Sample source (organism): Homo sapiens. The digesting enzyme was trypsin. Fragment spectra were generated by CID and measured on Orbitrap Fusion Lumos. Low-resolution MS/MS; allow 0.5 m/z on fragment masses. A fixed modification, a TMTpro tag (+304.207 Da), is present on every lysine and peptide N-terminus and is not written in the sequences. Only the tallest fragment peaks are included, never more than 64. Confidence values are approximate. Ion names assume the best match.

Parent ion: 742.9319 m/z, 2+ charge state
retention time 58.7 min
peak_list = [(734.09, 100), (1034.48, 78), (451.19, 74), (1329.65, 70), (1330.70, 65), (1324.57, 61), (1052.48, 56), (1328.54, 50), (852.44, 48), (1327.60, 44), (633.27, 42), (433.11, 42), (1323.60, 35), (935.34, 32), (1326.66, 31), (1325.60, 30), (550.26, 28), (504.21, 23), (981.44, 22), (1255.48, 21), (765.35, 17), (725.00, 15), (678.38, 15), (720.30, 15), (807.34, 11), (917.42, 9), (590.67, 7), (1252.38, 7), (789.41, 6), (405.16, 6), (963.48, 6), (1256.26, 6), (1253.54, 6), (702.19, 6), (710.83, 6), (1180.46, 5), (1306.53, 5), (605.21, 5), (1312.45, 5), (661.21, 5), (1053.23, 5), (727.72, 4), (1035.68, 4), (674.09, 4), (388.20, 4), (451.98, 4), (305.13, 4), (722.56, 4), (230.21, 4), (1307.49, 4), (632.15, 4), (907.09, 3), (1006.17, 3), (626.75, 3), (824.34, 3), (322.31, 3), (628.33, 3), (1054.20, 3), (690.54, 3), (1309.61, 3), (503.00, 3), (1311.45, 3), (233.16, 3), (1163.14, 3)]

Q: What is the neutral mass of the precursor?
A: Computed: 1483.849 Da. Method: (m/z − 1.00728) × 2.

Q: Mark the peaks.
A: 451.19 -> y1 +K, 824.34 -> y5, 1052.48 -> y7 +EV, 433.11 -> b1 +Q, 661.21 -> b3 +EV, 789.41 -> b4 +Q, 963.48 -> b6 +SS, 1034.48 -> b7 +A, 504.21 -> y2-H2O, 678.38 -> y4-H2O, 807.34 -> y5-NH3, 405.16 -> a1, 633.27 -> a3, 734.09 -> precursor-H2O++

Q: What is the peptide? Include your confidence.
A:
1) QEVQSSAK [0.85]

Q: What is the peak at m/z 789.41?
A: m/z 789.41 corresponds to b4, i.e. the first 4 residues (QEVQ), charge 1+.

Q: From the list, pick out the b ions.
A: b1, b3, b4, b6 and b7.